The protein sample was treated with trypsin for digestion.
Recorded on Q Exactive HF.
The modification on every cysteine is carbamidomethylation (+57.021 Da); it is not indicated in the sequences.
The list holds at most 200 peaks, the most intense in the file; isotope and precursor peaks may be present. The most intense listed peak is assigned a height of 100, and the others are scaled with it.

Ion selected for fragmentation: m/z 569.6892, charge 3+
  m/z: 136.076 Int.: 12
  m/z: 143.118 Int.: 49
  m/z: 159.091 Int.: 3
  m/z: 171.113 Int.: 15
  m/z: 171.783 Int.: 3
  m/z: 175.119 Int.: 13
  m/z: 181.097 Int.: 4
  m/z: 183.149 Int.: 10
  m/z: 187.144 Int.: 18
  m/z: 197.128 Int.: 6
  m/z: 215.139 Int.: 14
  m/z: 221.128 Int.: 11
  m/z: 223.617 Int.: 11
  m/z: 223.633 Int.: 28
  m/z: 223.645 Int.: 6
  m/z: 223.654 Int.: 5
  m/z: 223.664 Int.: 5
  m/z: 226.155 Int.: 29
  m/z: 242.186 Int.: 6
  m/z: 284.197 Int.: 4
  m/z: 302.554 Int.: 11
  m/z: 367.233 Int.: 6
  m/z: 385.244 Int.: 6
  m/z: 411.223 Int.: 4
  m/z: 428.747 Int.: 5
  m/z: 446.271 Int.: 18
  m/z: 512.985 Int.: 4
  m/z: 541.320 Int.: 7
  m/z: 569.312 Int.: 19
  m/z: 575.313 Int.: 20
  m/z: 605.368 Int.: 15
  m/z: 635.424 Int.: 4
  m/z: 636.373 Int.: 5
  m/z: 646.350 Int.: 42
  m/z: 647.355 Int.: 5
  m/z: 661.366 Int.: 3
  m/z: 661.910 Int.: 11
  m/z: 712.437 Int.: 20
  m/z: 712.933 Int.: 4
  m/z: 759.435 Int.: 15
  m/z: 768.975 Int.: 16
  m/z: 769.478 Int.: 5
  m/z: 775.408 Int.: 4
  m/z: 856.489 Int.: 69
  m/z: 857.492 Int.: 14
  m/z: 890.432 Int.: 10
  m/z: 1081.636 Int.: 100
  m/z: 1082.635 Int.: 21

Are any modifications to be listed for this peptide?
No modifications to list.

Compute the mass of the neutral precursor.
1706.046 Da, the result of (m/z minus 1.00728) times 3.

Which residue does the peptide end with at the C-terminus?
R, that is, arginine.

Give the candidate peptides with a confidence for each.
1) GIITLKPKPLAEIASR: 0.99

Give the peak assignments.
| m/z | ion |
|---|---|
| 175.119 | y1 +R |
| 446.271 | y4 +IAS |
| 575.313 | y5 +E |
| 646.350 | y6 +A |
| 759.435 | y7 +L |
| 856.489 | y8 +P |
| 428.747 | y8++ |
| 1081.636 | y10 +PK |
| 541.320 | y10++ |
| 605.368 | y11++ +K |
| 661.910 | y12++ +L |
| 712.437 | y13++ +T |
| 768.975 | y14++ +I |
| 512.985 | y14+++ |
| 171.113 | b2 +GI |
| 284.197 | b3 +I |
| 385.244 | b4 +T |
| 367.233 | b4-H2O |
| 143.118 | a2 |
| 187.144 | int IT-CO |
| 197.128 | int IT-H2O |
| 215.139 | int IT |
| 226.155 | int KP |
| 242.186 | int LK |
| 411.223 | int PLAE |
| 636.373 | int PKPLAE |
| 647.355 | y6 iso1 |
| 712.933 | y13++ iso1 |
| 769.478 | y14++ iso1 |
| 857.492 | y8 iso1 |
| 1082.635 | y10 iso1 |